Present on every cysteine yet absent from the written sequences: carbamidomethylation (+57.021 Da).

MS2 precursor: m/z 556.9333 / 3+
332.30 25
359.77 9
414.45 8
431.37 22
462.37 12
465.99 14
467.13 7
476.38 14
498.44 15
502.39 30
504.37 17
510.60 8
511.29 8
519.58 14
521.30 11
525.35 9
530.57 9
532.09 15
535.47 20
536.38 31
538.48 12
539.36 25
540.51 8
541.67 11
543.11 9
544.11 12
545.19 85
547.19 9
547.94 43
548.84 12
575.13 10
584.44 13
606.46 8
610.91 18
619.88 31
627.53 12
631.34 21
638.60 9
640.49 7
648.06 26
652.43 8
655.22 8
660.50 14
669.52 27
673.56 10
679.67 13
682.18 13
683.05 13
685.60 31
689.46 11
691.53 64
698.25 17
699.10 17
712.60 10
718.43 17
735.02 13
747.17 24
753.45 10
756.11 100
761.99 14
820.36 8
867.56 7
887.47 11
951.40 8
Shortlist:
#1 GTESWKDFSEAVGQK (confidence 99%)
Modifications: none | Monoisotopic mass: 1667.7791 Da | Precursor error: -0.6 ppm | Backbone bonds with an ion: 9 of 14 | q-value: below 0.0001 | Precursor neutral mass: 1667.778 Da
Peak identities:
332.30 y3
359.77 y7²⁺
431.37 y4
476.38 b8²⁺
502.39 y5
584.44 b10²⁺
619.88 b11²⁺
631.34 y6
648.06 y11²⁺
669.52 b12²⁺
691.53 y12²⁺
718.43 y7
756.11 y13²⁺
761.99 b14²⁺
951.40 b8

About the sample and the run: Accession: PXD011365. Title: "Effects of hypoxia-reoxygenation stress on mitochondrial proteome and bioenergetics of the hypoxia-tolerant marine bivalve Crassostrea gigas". Biological source: Magallana gigas. Sample details: material: gill mitochondria; extract: phosphoprotein-enriched mitochondrial proteins. Protease for the digest: trypsin. Low-resolution MS/MS; allow 0.5 m/z on fragment masses.